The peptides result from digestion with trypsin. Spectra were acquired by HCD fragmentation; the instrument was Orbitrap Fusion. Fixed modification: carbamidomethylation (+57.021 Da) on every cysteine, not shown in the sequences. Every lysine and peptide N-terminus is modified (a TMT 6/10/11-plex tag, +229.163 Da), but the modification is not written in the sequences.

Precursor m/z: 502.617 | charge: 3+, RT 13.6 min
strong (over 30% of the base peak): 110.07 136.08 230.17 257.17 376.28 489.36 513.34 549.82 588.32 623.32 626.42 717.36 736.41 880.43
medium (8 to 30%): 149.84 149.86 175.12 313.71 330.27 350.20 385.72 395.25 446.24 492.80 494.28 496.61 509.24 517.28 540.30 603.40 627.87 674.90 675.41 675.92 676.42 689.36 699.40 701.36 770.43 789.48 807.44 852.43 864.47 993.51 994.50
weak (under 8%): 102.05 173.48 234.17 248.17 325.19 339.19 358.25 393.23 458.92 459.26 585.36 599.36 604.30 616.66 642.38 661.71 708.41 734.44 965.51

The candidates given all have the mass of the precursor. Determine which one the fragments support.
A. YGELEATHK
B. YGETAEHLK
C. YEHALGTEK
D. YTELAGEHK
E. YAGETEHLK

Candidate D, YTELAGEHK.

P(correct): 99%
Matched peaks: imm(E) (102.05), imm(H) (110.07), imm(Y) (136.08), tag ion (230.17), y2^2 (257.17), y4^2 (350.20), y1 (376.28), y5^2 (385.72), b1 (393.23), b2 (494.28), precursor-18^3 (496.61), y2 (513.34), b3 (623.32), y3 (642.38), y4 (699.40), a4 (708.41), b4 (736.41), y5 (770.43), b5 (807.44), b6 (864.47), a7 (965.51), b7 (993.51)